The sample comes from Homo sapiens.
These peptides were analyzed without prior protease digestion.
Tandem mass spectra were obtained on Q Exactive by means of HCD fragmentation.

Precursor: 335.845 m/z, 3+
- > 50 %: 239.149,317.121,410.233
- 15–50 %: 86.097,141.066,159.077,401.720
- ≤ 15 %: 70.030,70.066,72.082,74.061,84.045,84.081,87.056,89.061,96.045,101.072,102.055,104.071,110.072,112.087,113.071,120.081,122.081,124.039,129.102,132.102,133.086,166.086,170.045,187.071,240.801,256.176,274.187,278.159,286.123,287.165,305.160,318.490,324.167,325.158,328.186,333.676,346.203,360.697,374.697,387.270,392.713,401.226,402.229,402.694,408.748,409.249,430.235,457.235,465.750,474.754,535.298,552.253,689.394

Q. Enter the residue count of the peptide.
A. 9 amino acid residues.

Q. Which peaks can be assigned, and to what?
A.
- 72.082: Imm-V
- 84.045: Imm-E-H2O
- 101.072: Imm-Q
- 102.055: Imm-E
- 112.087: Imm-R-NH3
- 120.081: Imm-F
- 159.077: a2
- 166.086: y1
- 187.071: b2
- 346.203: y6++
- 401.720: y7-NH3++
- 410.233: y7++
- 465.750: y8-H2O++
- 474.754: y8++
- 535.298: y5

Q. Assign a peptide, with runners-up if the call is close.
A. GEQRGGRVF (prob. 99%)

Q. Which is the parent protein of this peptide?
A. Integrin alpha-L (ITGAL, P20701), residues 487 to 495.

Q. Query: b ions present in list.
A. b2.